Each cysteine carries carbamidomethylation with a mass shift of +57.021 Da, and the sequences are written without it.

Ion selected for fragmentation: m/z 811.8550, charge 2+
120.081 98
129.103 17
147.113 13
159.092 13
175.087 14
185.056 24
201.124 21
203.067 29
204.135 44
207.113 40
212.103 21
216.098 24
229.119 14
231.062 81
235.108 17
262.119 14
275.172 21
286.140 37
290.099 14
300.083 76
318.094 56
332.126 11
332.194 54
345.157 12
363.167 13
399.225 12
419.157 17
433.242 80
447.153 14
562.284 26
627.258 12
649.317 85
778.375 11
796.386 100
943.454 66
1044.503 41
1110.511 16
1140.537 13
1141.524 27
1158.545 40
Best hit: DDSFNTFFSETGAGK
Match confidence: 99%
Modifications: none; Matched intensity: 84%; Measured neutral mass: 1621.695 Da; Residues whose order the peaks leave open: none
Annotated peaks: y1 (147.11); y2 (204.14); y3 (275.17); y4 (332.19); y5 (433.24); y6 (562.28); y7 (649.32); y8 (796.39); y9 (943.45); y10 (1044.50); y11 (1158.55); b2 (231.06); b3 (318.09); y1-H2O (129.10); y8-H2O (778.38); y11-H2O (1140.54); y11-NH3 (1141.52); b3-H2O (300.08); b4-H2O (447.15); a2 (203.07); a3 (290.10); internal SF-CO (207.11); internal NT (216.10); internal SF (235.11); internal FN (262.12); internal FNT-H2O (345.16); internal FNT (363.17); immonium F (120.08)

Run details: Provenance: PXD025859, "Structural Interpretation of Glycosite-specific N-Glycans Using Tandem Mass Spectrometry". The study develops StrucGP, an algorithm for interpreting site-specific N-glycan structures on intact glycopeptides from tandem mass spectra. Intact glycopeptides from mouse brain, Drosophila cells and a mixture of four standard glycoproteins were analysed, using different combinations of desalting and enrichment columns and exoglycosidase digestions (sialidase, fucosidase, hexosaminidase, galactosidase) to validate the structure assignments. Recorded for this sample: organism: Mus musculus; material: brain; treatment: hexosaminidase. Digestion: trypsin. MS instrument: Orbitrap Fusion Lumos | fragmentation: HCD.